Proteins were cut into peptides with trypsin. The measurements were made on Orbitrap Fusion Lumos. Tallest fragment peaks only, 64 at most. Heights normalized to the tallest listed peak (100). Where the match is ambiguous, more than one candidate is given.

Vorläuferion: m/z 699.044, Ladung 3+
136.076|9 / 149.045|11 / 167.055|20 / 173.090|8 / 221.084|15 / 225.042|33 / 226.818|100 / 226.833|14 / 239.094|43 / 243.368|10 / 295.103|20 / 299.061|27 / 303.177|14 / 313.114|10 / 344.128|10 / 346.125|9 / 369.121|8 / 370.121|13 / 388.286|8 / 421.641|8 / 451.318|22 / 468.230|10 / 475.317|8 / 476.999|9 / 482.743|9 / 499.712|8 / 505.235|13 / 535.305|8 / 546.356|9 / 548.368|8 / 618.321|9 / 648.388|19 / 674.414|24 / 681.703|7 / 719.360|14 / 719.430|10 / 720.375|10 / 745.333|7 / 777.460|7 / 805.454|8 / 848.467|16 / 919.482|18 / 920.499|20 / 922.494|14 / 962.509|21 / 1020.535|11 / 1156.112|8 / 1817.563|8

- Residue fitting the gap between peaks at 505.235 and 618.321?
  Delta = 113.086; match: leucine or isoleucine (L/I) (residue mass 113.084).

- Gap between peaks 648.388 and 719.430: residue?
  It works out to 71.042, which fits alanine (A) (residue mass 71.037).

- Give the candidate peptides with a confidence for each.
  (tmtpro)-ETLAENLTSLTLSN(deam)GAR
Reliability: near certain

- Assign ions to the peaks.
  303.177  y(3)
505.235  y(5)
618.321  y(6)
719.360  y(7)
919.482  y(9)
1020.535  y(10)
535.305  b(2)
648.388  b(3)
719.430  b(4)
848.467  b(5)
962.509  b(6)

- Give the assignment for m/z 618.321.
  m/z 618.321 is y(6): the last 6 residues (LSNGAR), charge 1+.

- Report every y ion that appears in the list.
  y3, y5, y6, y7, y9 and y10.

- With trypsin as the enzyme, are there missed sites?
  The peptide contains none.

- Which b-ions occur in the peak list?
  b2, b3, b4, b5 and b6.